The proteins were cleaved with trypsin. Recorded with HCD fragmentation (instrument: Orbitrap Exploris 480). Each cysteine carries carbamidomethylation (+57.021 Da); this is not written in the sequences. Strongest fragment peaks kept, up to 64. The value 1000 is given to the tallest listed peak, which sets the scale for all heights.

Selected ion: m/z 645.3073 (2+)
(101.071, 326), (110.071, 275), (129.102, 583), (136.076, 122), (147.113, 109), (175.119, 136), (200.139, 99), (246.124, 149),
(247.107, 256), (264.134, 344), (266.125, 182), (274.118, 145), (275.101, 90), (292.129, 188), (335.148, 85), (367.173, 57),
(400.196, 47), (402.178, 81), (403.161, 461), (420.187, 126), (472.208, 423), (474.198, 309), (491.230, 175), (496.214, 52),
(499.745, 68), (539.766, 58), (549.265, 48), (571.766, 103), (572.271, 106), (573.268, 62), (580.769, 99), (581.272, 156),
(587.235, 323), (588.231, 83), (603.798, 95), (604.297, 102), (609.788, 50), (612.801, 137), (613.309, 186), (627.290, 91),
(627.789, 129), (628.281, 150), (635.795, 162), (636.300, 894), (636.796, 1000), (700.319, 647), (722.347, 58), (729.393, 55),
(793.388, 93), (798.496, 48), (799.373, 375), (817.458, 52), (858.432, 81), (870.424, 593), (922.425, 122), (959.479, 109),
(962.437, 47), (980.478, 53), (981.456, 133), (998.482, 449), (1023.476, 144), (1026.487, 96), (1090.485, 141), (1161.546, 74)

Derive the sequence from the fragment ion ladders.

The precursor sits at m/z 645.3073 with charge 2+, so the neutral mass is 1288.600 Da.

We read the y series from the C-terminus, starting from water plus a proton (19.018):
y1 175.119: +156.101 = R
y2 335.148: +160.029 = C(+57.02)
y3 472.208: +137.060 = H
y4 587.235: +115.027 = D
y5 700.319: +113.084 = L/I
y7 870.424: +170.105 = a gap that could be A + V, or G + L/I
y8 998.482: +128.058 = Q
y9 1161.546: +163.064 = Y
How far from the last y ion to MH+? 128.06 = Q

b series, N-terminal residue first, counted from a proton (1.007):
b2 292.129: +291.122 = a gap that could be Q + Y
b3 420.187: +128.058 = Q

Putting the steps together: QYQ<gap 170.105>LDHCR. This is not a full sequence. Each L may be isoleucine.

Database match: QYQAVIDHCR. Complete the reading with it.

Gap 170.105 -> AV (170.106)
The peptide's calculated mass is 1288.598 Da.

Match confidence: 99%
Peaks accounted for:
m/z 636.796: prec-NH3++
m/z 636.300: prec-H2O++
m/z 700.319: y5
m/z 870.424: y7
m/z 403.161: b3-NH3
m/z 998.482: y8
m/z 472.208: y3
m/z 264.134: a2
m/z 101.071: a1
m/z 587.235: y4
m/z 474.198: b4-NH3
m/z 110.071: imm. H
m/z 292.129: b2
m/z 581.272: y9++
m/z 274.118: b2-H2O
m/z 175.119: y1
m/z 981.456: y8-NH3
m/z 420.187: b3
m/z 136.076: imm. Y
m/z 572.271: y9-H2O++
m/z 275.101: b2-NH3
m/z 335.148: y2
m/z 402.178: b3-H2O
m/z 1161.546: y9
m/z 499.745: y8++
m/z 573.268: b5-NH3
m/z 980.478: y8-H2O
m/z 400.196: y6++
Further peaks fit a co-eluting peptide: AGHTEATIDM[Oxidation]AR, 2+, precursor 644.80. Ions: b3 266.125, b4 367.173, b5 496.214, y6 722.347, y7 793.388, y8 922.425, y9 1023.476